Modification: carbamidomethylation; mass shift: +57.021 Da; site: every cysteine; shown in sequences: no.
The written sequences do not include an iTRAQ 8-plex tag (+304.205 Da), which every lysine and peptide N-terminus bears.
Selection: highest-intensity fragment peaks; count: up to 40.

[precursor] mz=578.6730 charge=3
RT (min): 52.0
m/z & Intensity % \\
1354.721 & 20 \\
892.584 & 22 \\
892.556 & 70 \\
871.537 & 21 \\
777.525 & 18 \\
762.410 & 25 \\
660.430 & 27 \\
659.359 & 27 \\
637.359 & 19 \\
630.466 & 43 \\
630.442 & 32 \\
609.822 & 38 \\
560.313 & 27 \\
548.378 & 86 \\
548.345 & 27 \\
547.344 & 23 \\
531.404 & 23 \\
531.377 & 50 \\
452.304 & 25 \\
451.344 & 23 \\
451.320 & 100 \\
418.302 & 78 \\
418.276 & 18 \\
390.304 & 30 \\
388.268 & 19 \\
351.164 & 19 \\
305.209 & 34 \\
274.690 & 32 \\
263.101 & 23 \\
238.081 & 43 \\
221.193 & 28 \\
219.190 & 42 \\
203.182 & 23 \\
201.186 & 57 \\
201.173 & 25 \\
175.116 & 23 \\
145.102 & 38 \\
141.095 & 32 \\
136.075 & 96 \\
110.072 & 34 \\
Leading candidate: LLVFDYMPK, almost certain
PTMs: only the fixed ones
Mass error: -4.4 ppm
Explained intensity: 41%
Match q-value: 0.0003
Measured neutral mass: 1732.997 Da
Order not shown by the fragments: Y6-M7
What each peak is: y1 (451.320) | y2 (548.378) | y2++ (274.690) | b1 (418.302) | b2 (531.377) | b3 (630.442) | b4 (777.525) | b5 (892.556) | a1 (390.304) | imm Y (136.075)

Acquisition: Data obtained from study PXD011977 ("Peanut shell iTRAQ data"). The specimen is from Arachis hypogaea. Sample conditions: run type: fraction series; material: shell; extract: high-pH reversed-phase peptide fraction; itraq channels: mixed treatment conditions. The digestion used trypsin. Recorded on TripleTOF 5600.